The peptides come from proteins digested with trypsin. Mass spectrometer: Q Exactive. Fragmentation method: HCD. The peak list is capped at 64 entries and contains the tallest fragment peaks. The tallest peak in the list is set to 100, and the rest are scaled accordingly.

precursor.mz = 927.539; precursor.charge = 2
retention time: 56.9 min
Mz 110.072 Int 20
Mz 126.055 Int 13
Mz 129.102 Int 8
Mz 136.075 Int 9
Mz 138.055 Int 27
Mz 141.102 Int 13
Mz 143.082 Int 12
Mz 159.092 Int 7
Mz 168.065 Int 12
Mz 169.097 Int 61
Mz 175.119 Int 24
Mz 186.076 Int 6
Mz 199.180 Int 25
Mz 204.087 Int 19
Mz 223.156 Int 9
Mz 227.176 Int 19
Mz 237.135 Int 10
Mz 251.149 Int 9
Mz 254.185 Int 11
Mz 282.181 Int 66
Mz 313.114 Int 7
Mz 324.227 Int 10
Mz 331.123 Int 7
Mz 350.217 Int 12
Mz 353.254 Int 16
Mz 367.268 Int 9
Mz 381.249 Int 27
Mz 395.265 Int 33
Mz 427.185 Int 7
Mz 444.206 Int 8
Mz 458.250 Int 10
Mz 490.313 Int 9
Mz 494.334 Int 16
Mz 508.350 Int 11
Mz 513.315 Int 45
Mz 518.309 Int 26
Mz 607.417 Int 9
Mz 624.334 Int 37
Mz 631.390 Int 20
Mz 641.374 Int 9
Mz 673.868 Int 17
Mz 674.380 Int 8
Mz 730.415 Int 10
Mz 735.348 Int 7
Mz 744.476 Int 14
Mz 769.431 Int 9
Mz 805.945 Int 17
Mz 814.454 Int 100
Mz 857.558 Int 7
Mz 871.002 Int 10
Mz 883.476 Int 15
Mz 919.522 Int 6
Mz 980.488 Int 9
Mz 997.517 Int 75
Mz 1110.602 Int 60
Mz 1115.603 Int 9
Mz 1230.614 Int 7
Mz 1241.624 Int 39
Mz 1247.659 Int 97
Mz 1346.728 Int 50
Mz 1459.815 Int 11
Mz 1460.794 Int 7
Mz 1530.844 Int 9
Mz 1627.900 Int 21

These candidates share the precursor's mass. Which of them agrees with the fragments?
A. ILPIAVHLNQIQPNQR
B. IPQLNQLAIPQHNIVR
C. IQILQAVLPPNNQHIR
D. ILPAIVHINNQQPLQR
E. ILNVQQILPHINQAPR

Select D (ILPAIVHINNQQPLQR).

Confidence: firm, 99%
Annotation:
175.119 → y(1)
513.315 → y(4)
641.374 → y(5)
769.431 → y(6)
883.476 → y(7)
997.517 → y(8)
1110.602 → y(9)
1247.659 → y(10)
624.334 → y(10)++
1346.728 → y(11)
673.868 → y(11)++
1459.815 → y(12)
730.415 → y(12)++
1530.844 → y(13)
1627.900 → y(14)
814.454 → y(14)++
871.002 → y(15)++
227.176 → b(2)
324.227 → b(3)
395.265 → b(4)
508.350 → b(5)
607.417 → b(6)
744.476 → b(7)
857.558 → b(8)
980.488 → y(8)-NH3
805.945 → y(14)-NH3++
199.180 → a(2)
367.268 → a(4)
141.102 → PA-CO internal
169.097 → PA internal
223.156 → HI-CO internal
237.135 → VH internal
251.149 → HI internal
282.181 → LPA internal
350.217 → IVH internal
381.249 → PAIV internal
518.309 → PAIVH internal
631.390 → PAIVHI internal
110.072 → imm. H